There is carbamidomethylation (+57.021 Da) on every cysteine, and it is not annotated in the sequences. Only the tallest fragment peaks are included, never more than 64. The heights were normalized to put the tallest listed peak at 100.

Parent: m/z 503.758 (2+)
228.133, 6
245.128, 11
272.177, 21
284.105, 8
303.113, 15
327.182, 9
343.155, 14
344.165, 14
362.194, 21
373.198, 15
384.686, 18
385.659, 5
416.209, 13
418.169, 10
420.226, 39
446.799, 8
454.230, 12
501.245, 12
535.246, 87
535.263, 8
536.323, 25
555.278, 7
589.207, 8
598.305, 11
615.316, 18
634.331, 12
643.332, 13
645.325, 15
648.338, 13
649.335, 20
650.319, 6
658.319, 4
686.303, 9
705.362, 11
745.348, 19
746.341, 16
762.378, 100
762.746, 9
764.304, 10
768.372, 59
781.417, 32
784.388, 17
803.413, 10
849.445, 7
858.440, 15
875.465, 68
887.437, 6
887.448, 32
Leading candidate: MLNIDWSK
Certainty: 99%
Other candidates: -
Monoisotopic mass: 1005.4954 Da; Share of listed intensity explained: 38%; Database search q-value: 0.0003
Labelled peaks:
228.133, 6 (?)
245.128, 11 (b2)
272.177, 21 (?)
284.105, 8 (?)
303.113, 15 (?)
327.182, 9 (?)
343.155, 14 (?)
344.165, 14 (?)
362.194, 21 (?)
373.198, 15 (?)
384.686, 18 (?)
385.659, 5 (?)
416.209, 13 (?)
418.169, 10 (?)
420.226, 39 (y3)
446.799, 8 (?)
454.230, 12 (?)
501.245, 12 (?)
535.246, 87 (y4)
535.263, 8 (?)
536.323, 25 (?)
555.278, 7 (?)
589.207, 8 (?)
598.305, 11 (?)
615.316, 18 (?)
634.331, 12 (?)
643.332, 13 (?)
645.325, 15 (?)
648.338, 13 (y5)
649.335, 20 (?)
650.319, 6 (?)
658.319, 4 (?)
686.303, 9 (?)
705.362, 11 (?)
745.348, 19 (y6-NH3)
746.341, 16 (?)
762.378, 100 (y6)
762.746, 9 (?)
764.304, 10 (?)
768.372, 59 (?)
781.417, 32 (?)
784.388, 17 (?)
803.413, 10 (?)
849.445, 7 (?)
858.440, 15 (y7-NH3)
875.465, 68 (y7)
887.437, 6 (?)
887.448, 32 (?)

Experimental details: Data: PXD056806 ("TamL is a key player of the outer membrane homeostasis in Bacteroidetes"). Organism of origin: Flavobacterium johnsoniae. The digest was prepared with trypsin. Which instrument? timsTOF Pro.